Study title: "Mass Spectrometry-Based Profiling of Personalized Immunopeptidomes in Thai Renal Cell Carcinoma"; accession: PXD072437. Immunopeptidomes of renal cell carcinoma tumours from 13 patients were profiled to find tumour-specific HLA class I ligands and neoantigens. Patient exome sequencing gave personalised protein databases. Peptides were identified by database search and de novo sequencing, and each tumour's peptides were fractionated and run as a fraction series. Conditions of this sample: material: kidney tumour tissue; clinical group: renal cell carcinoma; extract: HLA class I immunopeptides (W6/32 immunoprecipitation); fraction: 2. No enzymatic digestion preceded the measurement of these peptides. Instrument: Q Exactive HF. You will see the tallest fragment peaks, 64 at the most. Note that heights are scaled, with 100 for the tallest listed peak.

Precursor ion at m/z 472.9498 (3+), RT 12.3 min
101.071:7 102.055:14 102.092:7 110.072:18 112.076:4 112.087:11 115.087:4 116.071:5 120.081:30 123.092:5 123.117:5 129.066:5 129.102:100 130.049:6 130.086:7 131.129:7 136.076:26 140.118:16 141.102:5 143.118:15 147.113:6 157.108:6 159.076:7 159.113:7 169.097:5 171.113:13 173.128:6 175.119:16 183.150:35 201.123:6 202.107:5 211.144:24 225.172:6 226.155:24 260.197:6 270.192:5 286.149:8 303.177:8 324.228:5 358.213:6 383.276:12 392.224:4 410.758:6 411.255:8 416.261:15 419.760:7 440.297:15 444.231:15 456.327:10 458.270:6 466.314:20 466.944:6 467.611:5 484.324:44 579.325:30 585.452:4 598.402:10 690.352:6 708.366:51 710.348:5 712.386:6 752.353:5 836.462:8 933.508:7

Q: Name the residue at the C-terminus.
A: Residue: arginine (R).

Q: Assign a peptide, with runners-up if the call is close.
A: RILTPKEYLQR
Posterior probability: 99%

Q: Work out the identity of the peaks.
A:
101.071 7 Q immonium
102.055 14 E immonium
102.092 7 unknown
110.072 18 unknown
112.076 4 unknown
112.087 11 R-NH3 immonium
115.087 4 unknown
116.071 5 unknown
120.081 30 unknown
123.092 5 unknown
123.117 5 unknown
129.066 5 unknown
129.102 100 unknown
130.049 6 unknown
130.086 7 unknown
131.129 7 unknown
136.076 26 Y immonium
140.118 16 unknown
141.102 5 unknown
143.118 15 unknown
147.113 6 unknown
157.108 6 y1-H2O
159.076 7 unknown
159.113 7 unknown
169.097 5 unknown
171.113 13 unknown
173.128 6 unknown
175.119 16 y1
183.150 35 unknown
201.123 6 unknown
202.107 5 unknown
211.144 24 unknown
225.172 6 unknown
226.155 24 unknown
260.197 6 unknown
270.192 5 b2
286.149 8 y2-NH3
303.177 8 y2
324.228 5 unknown
358.213 6 unknown
383.276 12 b3
392.224 4 unknown
410.758 6 b7-H2O^2
411.255 8 unknown
416.261 15 y3
419.760 7 b7^2
440.297 15 unknown
444.231 15 unknown
456.327 10 a4
458.270 6 unknown
466.314 20 b4-H2O
466.944 6 p-H2O^3
467.611 5 unknown
484.324 44 b4
579.325 30 y4
585.452 4 unknown
598.402 10 unknown
690.352 6 y5-H2O
708.366 51 y5
710.348 5 unknown
712.386 6 unknown
752.353 5 unknown
836.462 8 y6
933.508 7 y7